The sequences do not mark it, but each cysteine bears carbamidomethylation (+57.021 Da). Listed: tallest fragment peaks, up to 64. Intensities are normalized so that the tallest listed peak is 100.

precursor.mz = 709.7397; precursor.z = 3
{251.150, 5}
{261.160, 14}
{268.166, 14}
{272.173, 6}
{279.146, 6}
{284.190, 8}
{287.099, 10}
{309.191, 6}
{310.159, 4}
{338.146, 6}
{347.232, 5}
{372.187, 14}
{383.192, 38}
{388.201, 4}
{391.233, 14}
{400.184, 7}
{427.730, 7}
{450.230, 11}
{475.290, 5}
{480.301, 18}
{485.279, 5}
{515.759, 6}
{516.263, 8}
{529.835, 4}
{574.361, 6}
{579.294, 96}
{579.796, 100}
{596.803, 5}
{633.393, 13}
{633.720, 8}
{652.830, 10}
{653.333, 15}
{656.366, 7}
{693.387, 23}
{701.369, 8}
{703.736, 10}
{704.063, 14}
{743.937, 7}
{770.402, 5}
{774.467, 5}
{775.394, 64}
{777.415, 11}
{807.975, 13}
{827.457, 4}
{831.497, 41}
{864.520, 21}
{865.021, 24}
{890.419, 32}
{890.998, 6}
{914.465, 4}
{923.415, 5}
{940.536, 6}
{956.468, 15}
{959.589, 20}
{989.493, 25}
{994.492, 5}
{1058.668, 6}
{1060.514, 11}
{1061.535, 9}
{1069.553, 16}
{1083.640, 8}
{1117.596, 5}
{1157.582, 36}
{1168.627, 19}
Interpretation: GGDGILKEGEIVKGTVVQVTK (confidence 99%)
Precursor error: +1.2 ppm | Share of listed intensity explained: 31% | Backbone bonds with an ion: 14 of 20 | Species: Myxococcus xanthus | Neutral mass: 2126.197 Da
Explained peaks:
  287.099 b4
  347.232 y3
  372.187 a5
  400.184 b5
  475.290 y4
  480.301 y9^2
  529.835 y10^2
  574.361 y5
  703.736 parent-H2O^3
  704.063 parent-NH3^3
  743.937 y14^2
  770.402 b8
  774.467 y7
  807.975 y15^2
  831.497 y8
  864.520 y16^2
  865.021 y16^2+i
  890.998 b18^2
  940.536 b19^2
  956.468 b10
  959.589 y9
  1058.668 y10
  1069.553 b11
  1168.627 b12

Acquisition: In terms of species, the sample is from Myxococcus xanthus. Sample details: material: cells; treatment: biotin 100 µM and cephalexin 35 µg/ml; time: 4 h; medium: 1% CTT liquid medium; extract: streptavidin enrichment of biotinylated proteins, on-bead tryptic digest. The proteins were cleaved with trypsin. The instrument in this experiment was Orbitrap Exploris 480; ions were fragmented by HCD.